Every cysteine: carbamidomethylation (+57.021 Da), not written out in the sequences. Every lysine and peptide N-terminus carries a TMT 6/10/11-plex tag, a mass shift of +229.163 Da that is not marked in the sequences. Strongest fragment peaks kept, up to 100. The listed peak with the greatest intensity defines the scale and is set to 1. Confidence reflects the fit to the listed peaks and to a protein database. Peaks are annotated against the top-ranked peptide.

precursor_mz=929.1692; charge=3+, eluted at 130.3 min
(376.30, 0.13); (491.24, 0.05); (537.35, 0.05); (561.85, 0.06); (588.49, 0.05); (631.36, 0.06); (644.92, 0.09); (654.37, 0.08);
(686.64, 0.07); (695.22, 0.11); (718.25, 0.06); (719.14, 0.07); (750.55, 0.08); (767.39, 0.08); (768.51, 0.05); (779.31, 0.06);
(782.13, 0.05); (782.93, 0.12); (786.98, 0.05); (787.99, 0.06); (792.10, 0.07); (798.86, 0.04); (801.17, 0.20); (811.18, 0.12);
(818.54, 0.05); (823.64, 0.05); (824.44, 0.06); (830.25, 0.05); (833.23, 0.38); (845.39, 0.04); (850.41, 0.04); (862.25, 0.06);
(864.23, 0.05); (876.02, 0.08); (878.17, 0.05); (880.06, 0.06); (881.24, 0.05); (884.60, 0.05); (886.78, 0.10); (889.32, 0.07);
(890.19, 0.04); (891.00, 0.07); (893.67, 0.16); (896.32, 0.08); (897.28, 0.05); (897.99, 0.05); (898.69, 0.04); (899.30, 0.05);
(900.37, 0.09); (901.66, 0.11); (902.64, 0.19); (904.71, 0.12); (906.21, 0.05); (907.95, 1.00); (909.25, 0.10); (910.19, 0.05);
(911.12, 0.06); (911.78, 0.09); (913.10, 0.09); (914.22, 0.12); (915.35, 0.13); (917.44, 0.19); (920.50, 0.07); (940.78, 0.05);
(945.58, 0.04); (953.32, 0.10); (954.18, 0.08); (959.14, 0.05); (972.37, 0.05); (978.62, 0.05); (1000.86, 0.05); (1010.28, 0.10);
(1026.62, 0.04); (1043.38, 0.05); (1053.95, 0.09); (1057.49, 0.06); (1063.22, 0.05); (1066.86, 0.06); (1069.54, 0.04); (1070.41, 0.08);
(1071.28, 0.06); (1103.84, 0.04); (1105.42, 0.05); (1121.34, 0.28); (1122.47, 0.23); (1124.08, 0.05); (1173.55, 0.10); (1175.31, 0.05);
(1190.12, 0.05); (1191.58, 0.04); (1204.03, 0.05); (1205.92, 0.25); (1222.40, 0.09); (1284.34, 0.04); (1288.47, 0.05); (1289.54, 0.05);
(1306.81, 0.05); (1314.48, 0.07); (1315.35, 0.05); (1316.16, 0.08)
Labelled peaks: {"y1": 376.30, "y2": 491.24, "b9++": 644.92, "y4": 767.39, "y4 13C": 768.51, "b12++": 833.23, "y5": 896.32, "y5 13C": 897.28, "b14-H2O++": 907.95, "y14++": 915.35, "b14++": 917.44, "y6": 953.32, "y6 13C": 954.18, "b16++": 1010.28, "y8": 1121.34, "y8 13C": 1122.47, "b19++": 1205.92, "y9": 1222.40, "b9": 1288.47}
Sequence: LVTREEFAIM(+15.99)QTPAGELYDK
ID confidence: high, 99%
Molecular formula: C119[13C]8H203N27[15N]2O38S
Monoisotopic mass: 2784.4774 Da
Explained intensity: 38%
From protein: Stalled ribosome sensor GCN1 (GCN1, Q92616)
Precursor neutral mass: 2784.486 Da
Residues whose order the peaks leave open: L1-E6, F7-I9, M10-Q11, P13-A14, L17-Y18

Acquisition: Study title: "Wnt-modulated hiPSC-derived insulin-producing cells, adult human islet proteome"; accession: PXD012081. Sample: Homo sapiens. The digest was prepared with trypsin. Setup: Orbitrap Fusion, CID. Low-resolution MS/MS; allow 0.5 m/z on fragment masses.